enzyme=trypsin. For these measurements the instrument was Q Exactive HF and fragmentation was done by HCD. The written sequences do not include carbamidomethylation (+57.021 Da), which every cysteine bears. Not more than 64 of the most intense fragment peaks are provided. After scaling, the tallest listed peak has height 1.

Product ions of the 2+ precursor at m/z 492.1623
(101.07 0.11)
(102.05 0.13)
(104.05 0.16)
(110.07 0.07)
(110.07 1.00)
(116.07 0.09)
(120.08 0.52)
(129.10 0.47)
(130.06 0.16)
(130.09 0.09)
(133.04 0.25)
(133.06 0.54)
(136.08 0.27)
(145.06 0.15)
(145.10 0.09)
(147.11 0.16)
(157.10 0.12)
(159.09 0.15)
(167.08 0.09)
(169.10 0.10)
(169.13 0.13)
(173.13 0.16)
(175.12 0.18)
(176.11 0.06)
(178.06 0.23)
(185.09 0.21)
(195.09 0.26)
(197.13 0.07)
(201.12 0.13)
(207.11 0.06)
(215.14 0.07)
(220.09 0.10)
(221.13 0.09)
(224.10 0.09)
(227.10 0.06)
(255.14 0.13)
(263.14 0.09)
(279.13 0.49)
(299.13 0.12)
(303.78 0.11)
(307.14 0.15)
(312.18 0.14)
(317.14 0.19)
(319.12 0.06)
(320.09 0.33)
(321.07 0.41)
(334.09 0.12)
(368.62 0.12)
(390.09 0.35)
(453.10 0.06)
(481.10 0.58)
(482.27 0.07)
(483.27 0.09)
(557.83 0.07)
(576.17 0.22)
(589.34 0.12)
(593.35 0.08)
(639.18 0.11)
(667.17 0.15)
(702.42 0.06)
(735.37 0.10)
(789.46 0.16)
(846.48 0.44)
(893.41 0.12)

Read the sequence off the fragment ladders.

In neutral form, the 2+ precursor at m/z 492.1623 has a mass of 982.310 Da.

We read the y series from the C-terminus, starting from water plus a proton (19.018):
y 133.06: +114.04 = a gap consistent with N, or G + G
y 220.09: +87.03 = S
y 317.14: +97.05 = P
Whole peptide (MH+) minus the last y ion: 666.18 = residues not identified by this step

b series | from N-terminus | start H+ (1.007):
b2 321.07: +320.06 = a gap consistent with C(+57.02) + C(+57.02)
b3 481.10: +160.03 = C(+57.02)
b4 667.17: +186.07 = W

What the steps support is [gap 320.06]CWPS[gap 114.04]; they leave the rest open.

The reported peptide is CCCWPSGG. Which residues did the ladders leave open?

320.06: C[Carbamidomethyl]C[Carbamidomethyl], 320.061 by calculation
114.04: GG, 114.043 by calculation
The peptide's calculated mass is 982.310 Da.

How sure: 0.99
Peaks accounted for: a1 (133.04), y2 (133.06), immonium W (159.09), y3 (220.09), y4-H2O (299.13), y4 (317.14), b2 (321.07), a3 (453.10), b3 (481.10), a4 (639.18), b4 (667.17)